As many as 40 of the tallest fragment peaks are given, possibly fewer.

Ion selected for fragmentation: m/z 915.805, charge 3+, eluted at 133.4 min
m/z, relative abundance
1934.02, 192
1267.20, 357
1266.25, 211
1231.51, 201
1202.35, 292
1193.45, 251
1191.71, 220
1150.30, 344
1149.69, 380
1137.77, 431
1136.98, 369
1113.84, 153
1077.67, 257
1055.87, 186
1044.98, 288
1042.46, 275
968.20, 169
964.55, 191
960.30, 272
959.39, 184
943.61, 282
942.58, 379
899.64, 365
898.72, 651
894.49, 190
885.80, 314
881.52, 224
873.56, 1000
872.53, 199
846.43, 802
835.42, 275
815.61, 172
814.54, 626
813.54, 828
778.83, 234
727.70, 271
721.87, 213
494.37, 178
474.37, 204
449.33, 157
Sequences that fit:
1. (carb)-ELYSQTQAILNKEEIEPEIMPVK (confidence 35%)
Precursor neutral mass: 2744.393 Da
Peaks accounted for: 813.54 y7, 942.58 y8, 1136.98 b19^2, 1202.35 b20^2, 943.61 y8 M+1, 835.42 y14^2, 1077.67 b9, 778.83 y13^2, 721.87 y12^2, 474.37 y4, 964.55 b8, 1055.87 y9, 449.33 b3

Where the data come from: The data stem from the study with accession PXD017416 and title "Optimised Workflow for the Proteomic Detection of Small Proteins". Species sampled: Bacillus subtilis subsp. subtilis str. 168. Proteins were digested with trypsin. Fragmentation: CID. The fragment scans are low resolution (about ±0.5 m/z).